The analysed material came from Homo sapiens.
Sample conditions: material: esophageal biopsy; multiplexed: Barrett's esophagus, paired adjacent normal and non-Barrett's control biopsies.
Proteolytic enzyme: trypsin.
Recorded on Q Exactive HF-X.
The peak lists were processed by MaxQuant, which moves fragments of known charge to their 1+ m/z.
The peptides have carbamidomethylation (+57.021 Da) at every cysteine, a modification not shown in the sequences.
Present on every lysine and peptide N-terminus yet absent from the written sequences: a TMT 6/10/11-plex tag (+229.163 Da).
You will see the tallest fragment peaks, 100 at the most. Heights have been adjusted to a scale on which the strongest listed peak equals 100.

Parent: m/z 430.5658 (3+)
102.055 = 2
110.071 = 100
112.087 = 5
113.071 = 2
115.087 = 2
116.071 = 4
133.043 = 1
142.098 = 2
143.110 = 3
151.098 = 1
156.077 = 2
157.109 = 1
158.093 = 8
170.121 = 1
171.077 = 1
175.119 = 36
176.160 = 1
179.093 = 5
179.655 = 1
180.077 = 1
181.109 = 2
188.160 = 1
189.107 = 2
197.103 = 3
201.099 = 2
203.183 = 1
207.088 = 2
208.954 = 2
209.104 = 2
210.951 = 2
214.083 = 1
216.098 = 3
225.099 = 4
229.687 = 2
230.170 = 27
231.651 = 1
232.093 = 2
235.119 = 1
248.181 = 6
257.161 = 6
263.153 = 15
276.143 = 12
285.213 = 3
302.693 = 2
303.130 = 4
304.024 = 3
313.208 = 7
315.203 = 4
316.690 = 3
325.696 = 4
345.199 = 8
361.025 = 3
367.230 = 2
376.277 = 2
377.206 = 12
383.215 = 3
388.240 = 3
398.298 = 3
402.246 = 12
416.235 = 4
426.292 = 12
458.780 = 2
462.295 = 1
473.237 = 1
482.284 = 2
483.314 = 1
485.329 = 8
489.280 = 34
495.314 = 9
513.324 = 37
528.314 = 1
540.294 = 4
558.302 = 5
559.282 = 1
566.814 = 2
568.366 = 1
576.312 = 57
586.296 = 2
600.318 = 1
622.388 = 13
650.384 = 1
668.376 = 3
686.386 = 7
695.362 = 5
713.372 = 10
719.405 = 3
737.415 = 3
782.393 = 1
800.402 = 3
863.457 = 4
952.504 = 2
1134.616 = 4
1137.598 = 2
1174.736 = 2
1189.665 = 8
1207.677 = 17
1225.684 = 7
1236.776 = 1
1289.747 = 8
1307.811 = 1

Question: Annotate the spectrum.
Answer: 175.12 -> y1 +R; 402.25 -> y4 +GAV; 489.28 -> y5 +S; 576.31 -> y6 +S; 713.37 -> y7 +H; 800.40 -> y8 +S; 377.21 -> b1 +M(+15.99); 473.24 -> b7²⁺; 157.11 -> y1-H2O; 158.09 -> y1-NH3; 257.16 -> y2-NH3; 558.30 -> y6-H2O; 559.28 -> y6-NH3; 695.36 -> y7-H2O; 782.39 -> y8-H2O; 426.29 -> b2-CH4SO; 513.32 -> b3-CH4SO; 650.38 -> b4-CH4SO; 737.42 -> b5-CH4SO; 952.50 -> b8-CH4SO; 462.30 -> a2; 197.10 -> internal SH-CO; 207.09 -> internal SH-H2O; 214.08 -> internal SSG-H2O; 216.10 -> internal SGA; 225.10 -> internal SH; 232.09 -> internal SSG; 303.13 -> internal SSGA; 110.07 -> Imm-H; 112.09 -> Imm-R-NH3; 230.17 -> whole tag

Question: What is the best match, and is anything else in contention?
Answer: M(+15.99)LSHSSGAVR
Assignment confidence: secure

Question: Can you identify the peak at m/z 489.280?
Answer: The ion y5 accounts for m/z 489.280: the last 5 residues (SGAVR), charge 1+.

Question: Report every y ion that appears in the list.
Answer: y1, y4, y5, y6, y7 and y8.